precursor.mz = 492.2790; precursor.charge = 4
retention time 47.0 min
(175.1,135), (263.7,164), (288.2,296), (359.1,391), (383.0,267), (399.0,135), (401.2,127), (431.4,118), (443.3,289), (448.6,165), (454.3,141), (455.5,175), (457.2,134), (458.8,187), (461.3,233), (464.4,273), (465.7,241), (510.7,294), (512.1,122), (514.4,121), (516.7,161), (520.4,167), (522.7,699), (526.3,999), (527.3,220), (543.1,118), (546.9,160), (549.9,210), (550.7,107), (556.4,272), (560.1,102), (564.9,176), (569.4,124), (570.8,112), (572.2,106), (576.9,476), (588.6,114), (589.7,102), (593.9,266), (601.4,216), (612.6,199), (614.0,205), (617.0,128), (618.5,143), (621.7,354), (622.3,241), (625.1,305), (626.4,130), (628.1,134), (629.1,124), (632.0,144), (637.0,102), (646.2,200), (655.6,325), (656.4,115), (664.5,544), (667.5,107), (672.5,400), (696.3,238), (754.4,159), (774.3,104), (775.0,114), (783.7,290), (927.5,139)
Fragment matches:
526.3	y5
520.4	y10++
576.9	y11++
612.6	y12++
783.7	y16++
522.7	y16+++
288.2	b3
401.2	b4
569.4	b6
927.5	b10
464.4	b10++
664.5	b14++
622.3	y6-NH3
655.6	b14-H2O++ or y13++
527.3	y5 isotope
Ranking:
1) SVTLPASSALSANKIPGPQK [confident, 99%]
Calculated mass: 1965.0895 Da; Explained intensity: 37%; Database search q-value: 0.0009; Protein match: Metabotropic glycine receptor (Gpr158, Q8C419); Residues: 1181-1200; Taxon: Mus musculus; Precursor neutral mass: 1965.087 Da; Stretches of unproven order: S1-T3, P5-A6, S11-K14, P16-K20

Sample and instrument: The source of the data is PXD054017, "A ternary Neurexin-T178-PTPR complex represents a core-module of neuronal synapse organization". Organisms in this study: Mus musculus and Rattus norvegicus. Sample conditions: material: brain membrane fraction; treatment: affinity purification with anti-GBRG2; method: Orbitrap Elite, CID top10. Digest: trypsin. MS2 resolution: low (0.5 m/z tolerance).